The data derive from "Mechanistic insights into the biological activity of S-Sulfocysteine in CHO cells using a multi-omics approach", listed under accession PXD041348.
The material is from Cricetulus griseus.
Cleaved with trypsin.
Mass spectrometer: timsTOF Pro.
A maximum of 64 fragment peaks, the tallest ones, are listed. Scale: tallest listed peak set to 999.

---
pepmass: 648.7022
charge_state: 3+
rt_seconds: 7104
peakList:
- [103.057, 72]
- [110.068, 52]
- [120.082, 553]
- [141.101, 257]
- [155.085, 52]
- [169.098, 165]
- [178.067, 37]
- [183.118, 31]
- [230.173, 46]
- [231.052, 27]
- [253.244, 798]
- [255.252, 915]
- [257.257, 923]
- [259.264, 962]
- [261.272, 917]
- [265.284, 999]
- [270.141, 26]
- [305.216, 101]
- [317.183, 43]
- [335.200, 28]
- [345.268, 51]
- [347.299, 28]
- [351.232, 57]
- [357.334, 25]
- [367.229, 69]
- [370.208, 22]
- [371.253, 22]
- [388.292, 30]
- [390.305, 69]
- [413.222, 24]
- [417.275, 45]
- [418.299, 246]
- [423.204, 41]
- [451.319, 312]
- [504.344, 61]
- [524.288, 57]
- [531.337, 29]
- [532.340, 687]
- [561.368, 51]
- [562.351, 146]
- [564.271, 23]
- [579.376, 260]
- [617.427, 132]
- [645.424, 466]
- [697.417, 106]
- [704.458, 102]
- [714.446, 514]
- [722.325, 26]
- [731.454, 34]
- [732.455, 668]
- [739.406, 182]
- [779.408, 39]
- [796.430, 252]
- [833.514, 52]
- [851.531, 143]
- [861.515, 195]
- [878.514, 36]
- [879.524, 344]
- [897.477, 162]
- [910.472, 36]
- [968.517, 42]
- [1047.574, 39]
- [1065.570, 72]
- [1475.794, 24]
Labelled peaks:
* 120.082 = imm(F)
* 141.101 = int. PA-CO
* 169.098 = int. PA
* 305.216 = cleaved tag
* 370.208 = y3²⁺
* 390.305 = a1
* 418.299 = b1
* 451.319 = y1
* 504.344 = a2
* 532.340 = b2
* 561.368 = y2-H2O
* 562.351 = y2-NH3
* 579.376 = y2
* 617.427 = a3
* 645.424 = b3
* 704.458 = a4
* 714.446 = b4-H2O
* 732.455 = b4
* 739.406 = y3
* 779.408 = y4-NH3
* 796.430 = y4
* 851.531 = a5
* 861.515 = b5-H2O
* 879.524 = b5
* 897.477 = y5
* 968.517 = y6
* 1065.570 = y7
Peptide: [+304.2071]-LNISFPATGC[+57.0215]QK[+304.2071]
Match probability: 99%
Lower-ranked matches: none close
Formula: C74[13C]14H144N18[15N]4O24S
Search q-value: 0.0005